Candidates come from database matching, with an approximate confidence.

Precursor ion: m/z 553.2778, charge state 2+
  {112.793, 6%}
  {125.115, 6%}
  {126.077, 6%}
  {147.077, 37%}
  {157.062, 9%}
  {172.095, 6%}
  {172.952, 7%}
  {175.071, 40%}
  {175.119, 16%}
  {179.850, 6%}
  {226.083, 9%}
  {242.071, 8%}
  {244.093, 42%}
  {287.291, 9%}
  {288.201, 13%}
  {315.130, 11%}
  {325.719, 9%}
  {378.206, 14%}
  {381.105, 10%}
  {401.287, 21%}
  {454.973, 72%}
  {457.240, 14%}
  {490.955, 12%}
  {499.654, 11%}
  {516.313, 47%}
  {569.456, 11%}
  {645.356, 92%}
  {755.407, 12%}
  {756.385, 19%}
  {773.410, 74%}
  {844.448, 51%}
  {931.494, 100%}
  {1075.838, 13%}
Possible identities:
1. SSSAQEDIIR - near certain, 99%
PTMs: none | Chemical formula: C44H76N14O19 | Calculated monoisotopic mass: 1104.5411 Da | Explained intensity: 75% | Bond coverage: 8 of 9 | Protein match: SH2 domain-containing protein 4A (SH2D4A, Q9H788) | Observed mass: 1104.541 Da
Explained peaks:
y1	175.119
y2	288.201
y3	401.287
y4	516.313
y5	645.356
y6	773.410
y7	844.448
y8	931.494
b2	175.071
y6-H2O	755.407
y6-NH3	756.385
y6-H2O 2+	378.206
y8-H2O 2+	457.240
b2-H2O	157.062
b3-H2O	244.093
b4-H2O	315.130
a2	147.077

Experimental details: Taxon: Homo sapiens. Fragment ions were generated by HCD.